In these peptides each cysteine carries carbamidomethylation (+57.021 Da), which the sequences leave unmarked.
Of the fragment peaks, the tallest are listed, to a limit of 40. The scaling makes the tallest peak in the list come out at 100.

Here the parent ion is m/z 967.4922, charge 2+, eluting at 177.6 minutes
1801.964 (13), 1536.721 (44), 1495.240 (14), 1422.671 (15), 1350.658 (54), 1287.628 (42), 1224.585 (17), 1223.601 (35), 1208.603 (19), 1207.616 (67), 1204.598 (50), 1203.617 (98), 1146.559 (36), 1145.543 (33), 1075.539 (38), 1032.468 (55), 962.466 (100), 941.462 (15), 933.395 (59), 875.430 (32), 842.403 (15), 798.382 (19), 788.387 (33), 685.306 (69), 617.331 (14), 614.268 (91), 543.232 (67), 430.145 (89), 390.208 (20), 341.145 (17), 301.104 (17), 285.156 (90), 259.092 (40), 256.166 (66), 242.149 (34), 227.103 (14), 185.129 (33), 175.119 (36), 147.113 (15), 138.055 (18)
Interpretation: NGLIDAFGALSSGNGAVSQR
Posterior probability: 99%
Molecular formula: C81H132N26O29
Monoisotopic mass: 1932.9654 Da
Mass error: +2.3 ppm
Share of listed intensity explained: 39%
From protein: Calcium-activated chloride channel regulator 1 (CLCA1, A8K7I4)
Protein positions: 466-485
Neutral mass: 1932.970 Da
Stretches of unproven order: N1-L3, D5-A6, F7-G8, G15-V17, S18-Q19
Peak annotations: 175.119 [y1], 242.149 [internal GAL], 285.156 [b3], 390.208 [y3], 617.331 [y6], 788.387 [b8], 842.403 [b9-NH3], 875.430 [y9], 962.466 [y10], 1075.539 [y11], 1146.559 [b12], 1203.617 [b13], 1350.658 [y14], 1536.721 [y16]

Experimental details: The sample under study is from Homo sapiens. Recorded for this sample: material: colorectal tissue, microdissected cells (FFPE); clinical group: normal mucosa. Fragmentation was carried out by HCD.